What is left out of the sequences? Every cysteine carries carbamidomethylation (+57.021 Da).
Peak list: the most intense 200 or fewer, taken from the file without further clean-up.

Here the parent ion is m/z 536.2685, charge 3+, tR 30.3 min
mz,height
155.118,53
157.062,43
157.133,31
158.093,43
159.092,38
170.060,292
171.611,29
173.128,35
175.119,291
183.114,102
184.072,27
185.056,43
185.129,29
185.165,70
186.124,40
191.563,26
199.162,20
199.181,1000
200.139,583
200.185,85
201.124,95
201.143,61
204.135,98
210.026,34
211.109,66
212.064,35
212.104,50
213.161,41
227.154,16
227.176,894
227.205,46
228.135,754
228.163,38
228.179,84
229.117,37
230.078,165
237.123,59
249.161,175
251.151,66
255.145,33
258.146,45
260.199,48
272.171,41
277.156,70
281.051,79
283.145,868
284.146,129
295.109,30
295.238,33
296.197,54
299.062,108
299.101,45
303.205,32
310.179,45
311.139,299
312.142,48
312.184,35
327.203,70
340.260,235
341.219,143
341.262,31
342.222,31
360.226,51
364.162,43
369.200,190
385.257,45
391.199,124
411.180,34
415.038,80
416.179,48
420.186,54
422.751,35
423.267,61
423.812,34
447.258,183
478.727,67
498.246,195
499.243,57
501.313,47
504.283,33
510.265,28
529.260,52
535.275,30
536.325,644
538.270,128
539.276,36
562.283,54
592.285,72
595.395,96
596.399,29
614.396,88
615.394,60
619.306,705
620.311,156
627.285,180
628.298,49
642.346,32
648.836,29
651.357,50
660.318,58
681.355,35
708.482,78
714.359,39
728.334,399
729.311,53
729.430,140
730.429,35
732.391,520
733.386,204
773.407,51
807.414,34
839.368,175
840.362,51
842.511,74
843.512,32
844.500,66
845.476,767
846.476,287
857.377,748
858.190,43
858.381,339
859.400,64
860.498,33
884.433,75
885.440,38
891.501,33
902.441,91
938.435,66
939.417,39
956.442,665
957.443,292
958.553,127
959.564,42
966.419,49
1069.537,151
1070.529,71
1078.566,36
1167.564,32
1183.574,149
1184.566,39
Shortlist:
#1 FYINIVETEEGHR	confident
Molecular formula: C72H107N19O23 | Calculated mass: 1605.7787 Da | Mass error: +3.1 ppm | Share of listed intensity explained: 33% | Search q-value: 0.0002 | Order not fixed by the main ion series: F1-Y2, G11-H12
Marked peaks: 158.09: y1-NH3+ | 175.12: y1+ | 283.15: a2+ | 284.15: a2+ M+1 | 311.14: b2+ | 312.14: b2+ M+1 | 327.20: int. NIV | 341.22: int. INI | 342.22: int. INI M+1 | 369.20: y3+ | 391.20: int. YIN | 420.19: y7-H2O++ | 478.73: y8++ | 498.25: y4+ | 504.28: int. YINI | 538.27: b4+ | 539.28: b4+ M+1 | 592.29: y10++ | 627.29: y5+ | 648.84: y11++ | 651.36: b5+ | 728.33: y6+ | 839.37: y7-H2O+ | 857.38: y7+ | 858.38: y7+ M+1 | 938.44: y8-H2O+ | 939.42: y8-NH3+ | 956.44: y8+ | 957.44: y8+ M+1 | 1069.54: y9+ | 1183.57: y10+

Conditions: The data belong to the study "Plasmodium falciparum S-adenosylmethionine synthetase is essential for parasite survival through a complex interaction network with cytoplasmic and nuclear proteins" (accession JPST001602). Conditions of this sample: organism: Plasmodium falciparum; strain: NF54; extract: streptavidin pull-down of biotinylated proteins; method: nanoLC-MS/MS Orbitrap Exploris 480 DDA positive mode. Proteolysis: trypsin. The peptide ions were fragmented by HCD.